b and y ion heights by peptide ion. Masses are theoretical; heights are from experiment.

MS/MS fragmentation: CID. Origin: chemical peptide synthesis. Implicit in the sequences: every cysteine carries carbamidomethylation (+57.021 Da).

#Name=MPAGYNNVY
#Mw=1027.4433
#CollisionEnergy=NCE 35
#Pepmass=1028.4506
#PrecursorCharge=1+
mz,Abundance,assignment
897.410,17,y8
847.377,100,b8
800.357,3,y7
748.308,24,b7
729.320,3,y6
672.299,5,y5
634.265,16,b6
520.222,15,b5
509.235,2,y4
395.193,1,y3
357.159,2,b4
300.138,1,b3

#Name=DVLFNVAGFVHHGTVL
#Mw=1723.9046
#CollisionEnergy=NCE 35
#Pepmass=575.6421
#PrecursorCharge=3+
mz,Abundance,assignment
1250.664,1,y12
1136.621,1,y11
1062.562,1,b10
1037.553,1,y10
966.516,1,y9
963.493,1,b9
909.494,1,y8
816.425,1,b8
805.446,1,y15++
797.412,6,b15++
762.426,1,y7
759.404,1,b7
755.912,100,y14++
699.370,45,y13++
688.366,1,b6
663.357,1,y6
625.836,10,y12++
600.314,1,b11++
589.298,1,b5
526.298,3,y5
519.280,4,y10++
483.761,1,y9++
475.255,3,b4
455.251,1,y8++
389.239,1,y4
381.716,1,y7++
332.218,1,y3
332.182,1,y6++
328.187,6,b3
263.653,1,y5++
231.170,1,y2
215.103,17,b2

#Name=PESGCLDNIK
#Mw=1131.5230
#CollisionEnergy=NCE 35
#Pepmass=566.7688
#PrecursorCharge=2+
mz,Abundance,assignment
1035.478,15,y9
986.425,7,b9
906.435,100,y8
873.341,5,b8
819.403,17,y7
762.381,7,y6
759.298,15,b7
644.271,3,b6
602.351,8,y5
531.187,3,b5
518.242,1,y9++
489.267,10,y4
453.721,1,y8++
410.205,1,y7++
381.694,1,y6++
374.240,14,y3
371.156,1,b4
314.135,7,b3
260.197,2,y2
227.103,23,b2

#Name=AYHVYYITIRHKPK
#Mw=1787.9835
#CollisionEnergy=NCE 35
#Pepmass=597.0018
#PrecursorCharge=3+
mz,Abundance,assignment
1417.831,1,y11
1417.738,1,b11
1318.763,1,y10
1280.679,1,b10
1155.700,1,y9
1124.578,1,b9
1011.493,1,b8
992.636,1,y8
910.446,1,b7
879.552,2,y7
859.480,1,y13++
821.946,1,b13++
797.362,3,b6
778.505,37,y6
777.949,37,y12++
773.420,22,b12++
709.419,100,y11++
709.372,100,b11++
665.421,2,y5
659.885,51,y10++
640.843,2,b10++
634.298,3,b5
578.353,11,y9++
509.319,2,y4
506.250,1,b8++
496.822,2,y8++
471.235,11,b4
455.727,1,b7++
440.280,2,y7++
399.184,1,b6++
372.261,25,y3
372.167,25,b3
333.214,1,y5++
317.653,1,b5++
255.163,1,y4++
244.166,5,y2
236.121,1,b4++
235.108,2,b2
186.634,1,y3++
186.587,1,b3++

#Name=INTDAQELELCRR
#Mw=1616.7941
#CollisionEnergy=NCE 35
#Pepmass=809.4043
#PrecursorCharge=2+
mz,Abundance,assignment
1443.690,5,b12
1390.674,1,y11
1289.627,1,y10
1287.589,1,b11
1127.558,1,b10
1103.563,1,y8
1014.474,2,b9
975.504,1,y7
885.431,1,b8
846.461,5,y6
772.347,4,b7
752.862,4,y12++
733.377,2,y5
722.348,2,b12++
695.841,5,y11++
645.317,6,y10++
643.305,2,b6
604.335,6,y4
587.803,100,y9++
552.285,2,y8++
515.246,1,b5
491.251,1,y3
488.256,1,y7++
444.209,6,b4
423.734,4,y6++
331.220,1,y2
329.182,2,b3
228.134,1,b2

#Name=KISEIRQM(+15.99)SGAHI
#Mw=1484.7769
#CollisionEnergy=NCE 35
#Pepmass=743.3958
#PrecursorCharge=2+
mz,Abundance,assignment
1357.689,1,y12
1244.605,7,y11
1217.631,22,b11
1157.573,2,y10
1146.594,2,b10
1089.572,3,b9
1028.531,9,y9
1002.540,6,b8
915.447,8,y8
855.505,4,b7
759.345,1,y7
727.446,8,b6
679.348,27,y12++
677.848,100,b12++
631.287,2,y6
622.806,26,y11++
609.319,3,b11++
579.290,1,y10++
573.800,1,b10++
571.345,4,b5
545.290,1,b9++
514.769,1,y9++
484.251,5,y5
458.261,4,b4
458.227,4,y8++
428.256,1,b7++
397.219,2,y4
380.176,1,y7++
364.227,1,b6++
340.198,1,y3
329.218,1,b3
316.147,1,y6++
269.161,8,y2
242.186,1,b2

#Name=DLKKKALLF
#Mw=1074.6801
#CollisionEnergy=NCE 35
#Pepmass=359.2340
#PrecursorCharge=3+
mz,Abundance,assignment
797.524,1,b7
719.481,1,y6
684.440,1,b6
613.403,1,b5
591.386,1,y5
485.308,1,b4
480.834,1,y8++
455.808,100,b8++
392.254,1,y3
360.244,1,y6++
307.205,1,b5++
296.197,1,y5++
279.170,1,y2
243.158,1,b4++
229.118,2,b2
179.110,1,b3++
166.086,22,y1

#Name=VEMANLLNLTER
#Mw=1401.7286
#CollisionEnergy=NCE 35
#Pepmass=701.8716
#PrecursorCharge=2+
mz,Abundance,assignment
1303.667,1,y11
1228.624,4,b11
1174.625,31,y10
1099.582,9,b10
1043.584,26,y9
998.534,23,b9
972.547,39,y8
885.450,8,b8
858.504,21,y7
771.407,21,b7
745.420,100,y6
658.323,38,b6
652.337,6,y11++
632.336,78,y5
587.816,41,y10++
545.239,7,b5
522.296,1,y9++
518.293,26,y4
486.777,1,y8++
431.196,9,b4
405.209,41,y3
360.159,11,b3
304.162,15,y2
229.118,11,b2

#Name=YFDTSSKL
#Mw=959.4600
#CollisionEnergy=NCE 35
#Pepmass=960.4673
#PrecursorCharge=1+
mz,Abundance,assignment
829.373,100,b7
797.404,10,y7
701.278,68,b6
650.336,46,y6
614.246,41,b5
535.309,81,y5
527.214,46,b4
434.261,27,y4
426.166,38,b3
347.229,20,y3
311.139,11,b2

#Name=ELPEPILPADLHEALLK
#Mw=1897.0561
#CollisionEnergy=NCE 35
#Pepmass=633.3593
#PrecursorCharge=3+
mz,Abundance,assignment
1454.753,1,b13
1429.841,1,y13
1219.704,1,y11
1106.620,2,y10
1075.567,1,b10
1009.568,1,y9
960.540,1,b9
938.531,1,y8
889.503,1,b8
876.483,1,b16++
828.472,100,y15++
823.504,1,y7
819.940,2,b15++
792.450,1,b7
779.946,9,y14++
763.398,1,b14++
727.880,1,b13++
715.424,93,y13++
710.420,1,y6
679.366,1,b6
666.898,2,y12++
663.359,1,b12++
610.356,20,y11++
573.361,1,y5
566.282,1,b5
505.287,1,y9++
469.229,1,b4
444.318,1,y4
412.255,2,y7++
373.281,1,y3
340.187,1,b3
287.184,1,y5++
260.197,1,y2
243.134,6,b2
187.144,1,y3++